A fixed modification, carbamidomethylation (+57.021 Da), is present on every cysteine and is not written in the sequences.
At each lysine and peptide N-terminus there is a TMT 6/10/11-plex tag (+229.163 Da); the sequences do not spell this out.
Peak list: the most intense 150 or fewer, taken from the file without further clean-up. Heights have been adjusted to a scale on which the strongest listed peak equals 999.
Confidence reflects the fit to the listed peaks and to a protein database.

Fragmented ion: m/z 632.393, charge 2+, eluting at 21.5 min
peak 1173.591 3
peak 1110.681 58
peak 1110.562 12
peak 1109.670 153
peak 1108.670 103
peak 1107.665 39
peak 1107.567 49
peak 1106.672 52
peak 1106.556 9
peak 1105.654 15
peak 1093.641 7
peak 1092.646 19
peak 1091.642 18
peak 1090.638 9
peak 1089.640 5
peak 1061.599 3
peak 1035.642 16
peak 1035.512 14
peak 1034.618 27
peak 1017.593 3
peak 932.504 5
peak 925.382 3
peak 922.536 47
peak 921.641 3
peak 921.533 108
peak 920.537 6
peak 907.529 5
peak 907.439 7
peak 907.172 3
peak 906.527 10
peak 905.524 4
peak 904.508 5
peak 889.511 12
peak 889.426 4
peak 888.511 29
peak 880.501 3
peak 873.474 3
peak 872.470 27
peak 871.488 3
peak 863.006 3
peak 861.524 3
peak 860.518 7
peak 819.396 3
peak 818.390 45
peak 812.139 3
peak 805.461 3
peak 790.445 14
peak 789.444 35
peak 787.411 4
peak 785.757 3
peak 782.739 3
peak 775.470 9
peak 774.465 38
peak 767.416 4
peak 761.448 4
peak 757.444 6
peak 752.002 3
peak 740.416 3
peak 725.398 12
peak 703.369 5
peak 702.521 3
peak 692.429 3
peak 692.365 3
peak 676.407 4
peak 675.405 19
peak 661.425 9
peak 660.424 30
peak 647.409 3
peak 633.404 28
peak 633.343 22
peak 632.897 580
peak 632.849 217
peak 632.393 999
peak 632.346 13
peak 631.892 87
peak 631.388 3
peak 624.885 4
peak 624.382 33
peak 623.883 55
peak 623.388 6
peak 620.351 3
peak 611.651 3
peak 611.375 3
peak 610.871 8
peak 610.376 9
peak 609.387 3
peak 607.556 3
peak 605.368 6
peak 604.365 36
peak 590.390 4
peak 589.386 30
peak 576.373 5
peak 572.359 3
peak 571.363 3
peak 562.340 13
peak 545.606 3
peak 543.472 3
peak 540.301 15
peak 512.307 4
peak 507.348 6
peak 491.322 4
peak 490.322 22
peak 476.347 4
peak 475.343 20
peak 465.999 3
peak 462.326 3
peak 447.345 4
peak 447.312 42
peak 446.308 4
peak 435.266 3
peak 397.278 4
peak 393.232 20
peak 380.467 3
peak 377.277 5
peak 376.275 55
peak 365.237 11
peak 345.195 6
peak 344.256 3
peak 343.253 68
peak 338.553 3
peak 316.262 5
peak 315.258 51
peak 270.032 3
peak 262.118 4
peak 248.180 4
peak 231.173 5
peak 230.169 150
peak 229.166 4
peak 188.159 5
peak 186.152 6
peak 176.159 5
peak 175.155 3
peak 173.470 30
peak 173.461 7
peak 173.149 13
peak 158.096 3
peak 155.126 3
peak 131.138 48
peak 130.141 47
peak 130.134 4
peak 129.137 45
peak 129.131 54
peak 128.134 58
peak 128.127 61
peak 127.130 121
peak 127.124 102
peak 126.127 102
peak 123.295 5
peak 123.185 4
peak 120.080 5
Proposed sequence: IFNANVK
Estimated confidence: near certain
Elemental formula: C53[13C]8H100N12[15N]2O14
Matched intensity: 69%
Backbone bonds with an ion: 6 of 6
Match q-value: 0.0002
Protein match: Band 7 domain-containing protein (CTHT_0019930, G0S372)
Position in protein: 187-193
Observed mass: 1262.771 Da
Order not shown by the fragments: none
Ions assigned:
* 120.08 = Imm-F
* 126.13 = reporter ion
* 127.12 = reporter ion
* 127.13 = reporter ion
* 128.13 = reporter ion
* 128.13 = reporter ion
* 129.13 = reporter ion
* 129.14 = reporter ion
* 130.13 = reporter ion
* 130.14 = reporter ion
* 131.14 = reporter ion
* 230.17 = cleaved tag
* 231.17 = cleaved tag 13C
* 315.26 = a1
* 316.26 = a1 13C
* 343.25 = b1
* 344.26 = b1 13C
* 376.28 = y1
* 377.28 = y1 13C
* 462.33 = a2
* 475.34 = y2
* 476.35 = y2 13C
* 490.32 = b2
* 491.32 = b2 13C
* 572.36 = y3-17
* 576.37 = a3
* 589.39 = y3
* 590.39 = y3 13C
* 604.37 = b3
* 605.37 = b3 13C
* 623.39 = parent-18^2
* 623.88 = parent-17^2
* 624.38 = parent-17^2 13C
* 624.89 = parent-17^2 13C2
* 632.39 = parent^2
* 632.90 = parent^2 13C
* 633.40 = parent^2 13C2
* 647.41 = a4
* 660.42 = y4
* 661.43 = y4 13C
* 675.41 = b4
* 676.41 = b4 13C
* 757.44 = y5-17
* 761.45 = a5
* 774.47 = y5
* 775.47 = y5 13C
* 789.44 = b5
* 790.45 = b5 13C
* 860.52 = a6
* 861.52 = a6 13C
* 871.49 = b6-17
* 888.51 = b6
* 889.51 = b6 13C
* 904.51 = y6-17
* 921.53 = y6
* 922.54 = y6 13C

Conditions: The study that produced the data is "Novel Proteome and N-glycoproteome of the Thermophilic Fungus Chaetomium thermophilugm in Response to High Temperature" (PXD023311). The sample derives from Thermochaetoides thermophila. The sample: strain: CGMCC 3.17990; material: mycelium; medium: CCM medium; time: 3 days growth; temperature: 30, 50 and 55 °C mixed in one TMT set; fraction: 9. The proteins underwent trypsin digestion. The mass spectrometer used was Q Exactive Plus, with HCD as the fragmentation method.